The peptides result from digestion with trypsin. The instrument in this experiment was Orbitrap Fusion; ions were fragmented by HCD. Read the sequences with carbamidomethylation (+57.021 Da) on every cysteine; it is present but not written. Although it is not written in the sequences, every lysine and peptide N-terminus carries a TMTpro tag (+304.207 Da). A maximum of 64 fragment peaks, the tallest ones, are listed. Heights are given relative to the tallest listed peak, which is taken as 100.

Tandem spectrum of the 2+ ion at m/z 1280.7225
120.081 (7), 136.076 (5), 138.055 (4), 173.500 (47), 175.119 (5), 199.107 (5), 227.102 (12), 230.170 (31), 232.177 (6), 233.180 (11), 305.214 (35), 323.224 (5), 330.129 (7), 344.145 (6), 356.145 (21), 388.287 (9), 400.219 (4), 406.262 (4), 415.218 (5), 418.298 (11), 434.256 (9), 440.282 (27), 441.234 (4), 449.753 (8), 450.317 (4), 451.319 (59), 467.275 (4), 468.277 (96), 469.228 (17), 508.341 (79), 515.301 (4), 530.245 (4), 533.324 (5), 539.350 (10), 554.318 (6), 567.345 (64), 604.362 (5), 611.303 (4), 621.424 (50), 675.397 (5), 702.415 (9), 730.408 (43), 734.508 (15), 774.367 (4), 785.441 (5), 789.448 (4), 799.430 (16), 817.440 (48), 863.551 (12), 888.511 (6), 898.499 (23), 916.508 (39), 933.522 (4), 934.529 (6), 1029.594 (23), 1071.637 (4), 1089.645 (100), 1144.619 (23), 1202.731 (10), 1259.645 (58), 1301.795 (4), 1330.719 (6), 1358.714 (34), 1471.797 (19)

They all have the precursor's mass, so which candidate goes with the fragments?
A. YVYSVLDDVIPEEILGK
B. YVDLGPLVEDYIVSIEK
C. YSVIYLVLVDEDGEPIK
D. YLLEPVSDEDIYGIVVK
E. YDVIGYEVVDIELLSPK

Choice A (YVYSVLDDVIPEEILGK).

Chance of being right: 99%
Assignments:
ion	m/z
y1	451.319
y2	508.341
y3	621.424
y4	734.508
y5	863.551
y7	1089.645
y8	1202.731
y9	1301.795
b1	468.277
b2	567.345
b3	730.408
b4	817.440
b5	916.508
b6	1029.594
b7	1144.619
b8	1259.645
b9	1358.714
b10	1471.797
y7-H2O	1071.637
b4-H2O	799.430
b5-H2O	898.499
a1	440.282
a2	539.350
a3	702.415
a4	789.448
a5	888.511
a9	1330.719
internal-PE-CO	199.107
internal-PE	227.102
internal-DDV	330.129
internal-LDD	344.145
internal-PEE	356.145
internal-SVLD	415.218
internal-IPEE	469.228
immonium Y	136.076
intact tag	305.214